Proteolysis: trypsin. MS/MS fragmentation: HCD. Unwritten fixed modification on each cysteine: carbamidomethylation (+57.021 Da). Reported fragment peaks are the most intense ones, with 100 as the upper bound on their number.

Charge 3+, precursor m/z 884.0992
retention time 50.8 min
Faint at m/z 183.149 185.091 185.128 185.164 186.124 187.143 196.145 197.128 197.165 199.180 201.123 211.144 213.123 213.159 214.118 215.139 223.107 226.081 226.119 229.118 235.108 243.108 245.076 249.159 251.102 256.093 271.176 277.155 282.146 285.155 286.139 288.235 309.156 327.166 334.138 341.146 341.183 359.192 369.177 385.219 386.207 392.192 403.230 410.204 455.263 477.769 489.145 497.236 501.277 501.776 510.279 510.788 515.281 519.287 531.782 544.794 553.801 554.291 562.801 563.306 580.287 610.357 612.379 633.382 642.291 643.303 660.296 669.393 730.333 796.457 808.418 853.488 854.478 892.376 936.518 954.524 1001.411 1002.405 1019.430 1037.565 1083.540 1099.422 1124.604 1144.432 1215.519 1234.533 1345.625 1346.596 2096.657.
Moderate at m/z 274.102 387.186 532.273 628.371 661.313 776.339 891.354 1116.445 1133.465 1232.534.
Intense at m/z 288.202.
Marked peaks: 288.202 y2 +LR | 403.230 y3 +D | 532.273 y4 +E | 661.313 y5 +E | 776.339 y6 +D | 891.354 y7 +D | 1019.430 y8 +Q | 1133.465 y9 +N | 1232.534 y10 +V | 1345.625 y11 +L | 274.102 b3 +GDT | 387.186 b4 +I | 515.281 b5 +K | 628.371 b6 +I | 796.457 b8 +PA | 853.488 b9 +G | 954.524 b10 +T | 477.769 b10++ | 271.176 y2-NH3 | 385.219 y3-H2O | 386.207 y3-NH3 | 643.303 y5-H2O | 1001.411 y8-H2O | 1002.405 y8-NH3 | 1116.445 y9-NH3 | 1215.519 y10-NH3 | 256.093 b3-H2O | 369.177 b4-H2O | 610.357 b6-H2O | 936.518 b10-H2O | 1037.565 b11-H2O | 519.287 b11-H2O++ | 1124.604 b12-H2O | 562.801 b12-H2O++ | 359.192 a4 | 183.149 int IP-CO | 185.164 int LV-CO | 186.124 int VN-CO | 187.143 int TI-CO | 197.128 int TI-H2O | 201.123 int DL-CO | 211.144 int IP | 213.159 int LV | 214.118 int VN | 215.139 int TI | 223.107 int SY-CO | 226.119 int PAG | 229.118 int DL | 243.108 int NQ | 245.076 int DE | 249.159 int YL-CO | 251.102 int SY | 277.155 int YL | 327.166 int PAGT | 455.263 int LVNQ | 489.145 int DDEE
Sequences that fit:
  GDTIKIPAGTTSYLVNQDDEEDLR [about even]
  GDTIKLPAGTTSYLVNQDDEEDLR [about even]
Leucine and isoleucine cannot be told apart here.
Observed mass: 2649.276 Da